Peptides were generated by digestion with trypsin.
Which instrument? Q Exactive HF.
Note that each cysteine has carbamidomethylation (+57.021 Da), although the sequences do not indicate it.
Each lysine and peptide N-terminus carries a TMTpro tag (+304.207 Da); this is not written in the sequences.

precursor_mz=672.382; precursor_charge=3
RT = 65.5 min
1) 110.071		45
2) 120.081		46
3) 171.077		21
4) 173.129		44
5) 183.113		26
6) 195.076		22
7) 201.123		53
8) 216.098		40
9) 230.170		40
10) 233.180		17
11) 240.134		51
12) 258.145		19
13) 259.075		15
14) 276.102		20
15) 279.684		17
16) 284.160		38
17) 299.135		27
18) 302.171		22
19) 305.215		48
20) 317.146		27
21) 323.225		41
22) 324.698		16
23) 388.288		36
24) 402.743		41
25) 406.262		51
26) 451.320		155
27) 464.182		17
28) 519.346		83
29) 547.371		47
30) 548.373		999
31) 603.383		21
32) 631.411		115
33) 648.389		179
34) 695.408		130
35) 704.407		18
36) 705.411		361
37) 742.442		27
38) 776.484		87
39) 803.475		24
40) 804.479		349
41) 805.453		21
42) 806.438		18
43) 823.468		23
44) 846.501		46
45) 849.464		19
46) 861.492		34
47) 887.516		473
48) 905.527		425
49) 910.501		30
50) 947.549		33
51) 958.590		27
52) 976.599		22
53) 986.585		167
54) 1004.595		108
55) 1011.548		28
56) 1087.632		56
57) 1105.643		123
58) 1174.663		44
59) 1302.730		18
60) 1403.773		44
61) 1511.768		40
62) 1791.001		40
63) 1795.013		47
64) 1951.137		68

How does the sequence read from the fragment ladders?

The neutral mass calculated from the precursor m/z 672.382 and charge 3+ is 2014.124 Da.

y ions, from the C-terminus, starting at water plus a proton (19.018):
y1 451.320: +432.302 = K(+304.21)
y2 548.373: +97.053 = P
y3 695.408: +147.035 = M(+15.99)
y4 823.468: +128.060 = Q
y5 910.501: +87.033 = S
y6 1011.548: +101.047 = T
MH+ minus the last y ion: 1003.58 = a gap (residues unknown)

In the b series, reading runs from the N-terminus and begins at a proton (1.007):
b1 406.262: +405.255 = T with the terminal +304.21
b2 519.346: +113.084 = L/I
b3 648.389: +129.043 = E
b4 705.411: +57.022 = G
b5 804.479: +99.068 = V
b6 905.527: +101.048 = T
b7 1004.595: +99.068 = V
b8 1105.643: +101.048 = T

Peptide match TIEGVTVTSQM[Oxidation]PK; calc. mass 2014.127 Da. The mass differences alone cannot distinguish L from I.

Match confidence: confident, 99%
Peaks accounted for:
y1	451.32
y2	548.37
y3	695.41
y4	823.47
y5	910.50
y6	1011.55
b1	406.26
b2	519.35
b3	648.39
b4	705.41
b5	804.48
b6	905.53
b7	1004.60
b8	1105.64
y3-CH4SO	631.41
y4-H2O	805.45
y4-NH3	806.44
y5-CH4SO	846.50
y6-CH4SO	947.55
b6-H2O	887.52
b7-H2O	986.59
b8-H2O	1087.63
b9-H2O	1174.66
b10-H2O	1302.73
b11-CH4SO	1403.77
a5	776.48
a7	976.60
int(VT-CO)	173.13
int(VT-H2O)	183.11
int(VT)	201.12
int(SQ)	216.10
int(GVT-H2O)	240.13
int(GVT)	258.15
int(QM[Oxidation])	276.10
int(TVT-H2O)	284.16
int(TSQ-H2O)	299.14
int(TVT)	302.17
int(TSQ)	317.15
int(TSQM[Oxidation])	464.18
cleaved tag	305.22